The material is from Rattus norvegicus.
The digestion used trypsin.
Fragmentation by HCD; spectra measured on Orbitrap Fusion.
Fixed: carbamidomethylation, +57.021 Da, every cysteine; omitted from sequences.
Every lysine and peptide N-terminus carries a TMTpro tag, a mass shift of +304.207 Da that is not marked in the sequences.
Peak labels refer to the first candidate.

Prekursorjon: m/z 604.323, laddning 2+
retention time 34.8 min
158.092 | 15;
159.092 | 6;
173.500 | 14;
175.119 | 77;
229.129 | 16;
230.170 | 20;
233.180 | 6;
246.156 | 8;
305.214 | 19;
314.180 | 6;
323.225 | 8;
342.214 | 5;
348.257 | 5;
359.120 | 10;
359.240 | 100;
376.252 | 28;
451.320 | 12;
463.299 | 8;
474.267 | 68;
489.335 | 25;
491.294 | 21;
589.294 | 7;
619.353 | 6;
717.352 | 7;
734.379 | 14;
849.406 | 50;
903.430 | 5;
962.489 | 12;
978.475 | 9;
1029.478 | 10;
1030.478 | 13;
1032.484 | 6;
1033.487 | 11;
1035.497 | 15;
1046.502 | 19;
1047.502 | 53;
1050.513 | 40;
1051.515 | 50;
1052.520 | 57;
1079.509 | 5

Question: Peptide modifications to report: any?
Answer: None to report.

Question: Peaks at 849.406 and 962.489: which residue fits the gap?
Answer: A difference of 113.083 is observed; it matches leucine or isoleucine (L/I), residue mass 113.084.

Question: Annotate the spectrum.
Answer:
mz,ion
359.240,y3
175.119,y1
474.267,y4
849.406,b4
491.294,b1
305.214,whole tag
229.129,y2-NH3
158.092,y1-NH3
734.379,b3
962.489,b5
359.120,QDD internal
246.156,y2
463.299,a1
589.294,y5
717.352,y6
159.092,immonium W
619.353,b2
342.214,y3-NH3

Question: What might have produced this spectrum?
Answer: WQDDLAR [almost certain]